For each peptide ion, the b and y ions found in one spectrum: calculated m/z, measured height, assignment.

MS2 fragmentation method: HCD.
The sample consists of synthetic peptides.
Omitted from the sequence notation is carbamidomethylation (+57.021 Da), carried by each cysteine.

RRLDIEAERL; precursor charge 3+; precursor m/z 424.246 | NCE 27
132.102: 30 y_1
157.108: 30 b_2²⁺
271.164: 1000 b_4²⁺
288.203: 60 y_2
327.706: 20 b_5²⁺
392.227: 100 b_6²⁺
417.246: 50 y_3
427.746: 60 b_7²⁺
488.283: 230 y_4
492.267: 160 b_8²⁺
617.325: 260 y_5
730.409: 380 y_6
845.436: 10 y_7

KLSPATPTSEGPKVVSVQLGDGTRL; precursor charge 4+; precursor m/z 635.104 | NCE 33
132.102: 70 y_1
242.186: 50 b_2
329.218: 110 b_3
366.206: 40 y_7²⁺
389.251: 20 y_3
446.272: 430 y_4
497.308: 60 b_5
527.294: 20 b_16³⁺
561.299: 240 y_5
598.356: 260 b_6
618.321: 1000 y_6
647.854: 30 b_13²⁺
697.388: 130 b_14²⁺
731.405: 490 y_7
746.922: 80 b_15²⁺
763.438: 20 y_15²⁺
790.438: 180 b_16²⁺
796.456: 60 b_8
839.972: 80 b_17²⁺
859.463: 60 y_8
883.488: 40 b_9
904.002: 70 b_18²⁺
1012.531: 60 b_10
1069.552: 50 b_11

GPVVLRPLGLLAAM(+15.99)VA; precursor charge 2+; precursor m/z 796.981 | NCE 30
155.081: 90 b_2
189.123: 150 y_2
254.150: 140 b_3
336.159: 250 y_3
353.218: 80 b_4
407.196: 80 y_4
466.302: 40 b_5
478.233: 30 y_5
501.827: 160 b_10²⁺
558.369: 450 b_11²⁺
591.317: 30 y_6
593.887: 1000 b_12²⁺
622.404: 410 b_6
629.406: 850 b_13²⁺
702.923: 410 b_14²⁺
719.456: 30 b_7
752.458: 40 b_15²⁺
832.540: 130 b_8
889.562: 60 b_9
971.559: 70 y_10
1002.646: 310 b_10
1115.730: 400 b_11
1127.661: 70 y_11
1186.767: 400 b_12
1240.745: 60 y_12
1257.804: 390 b_13
1339.813: 40 y_13
1404.840: 130 b_14

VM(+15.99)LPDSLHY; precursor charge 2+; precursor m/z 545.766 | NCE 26
182.081: 70 y_1
247.111: 770 b_2
319.140: 110 y_2
360.195: 330 b_3
366.172: 20 y_6²⁺
422.714: 40 y_7²⁺
432.224: 20 y_3
455.229: 80 b_8²⁺
496.231: 110 y_8²⁺
519.256: 50 y_4
634.283: 40 y_5
731.336: 1000 y_6
772.391: 20 b_7
844.420: 720 y_7
991.455: 70 y_8

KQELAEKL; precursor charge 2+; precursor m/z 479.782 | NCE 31
132.102: 454 y_1
257.161: 227 b_2
260.197: 954 y_2
386.203: 273 b_3
389.239: 182 y_3
414.235: 91 b_7²⁺
460.277: 318 y_4
499.287: 182 b_4
570.325: 546 b_5
573.361: 227 y_5
699.367: 1000 b_6
702.403: 500 y_6
827.462: 227 b_7
830.462: 500 y_7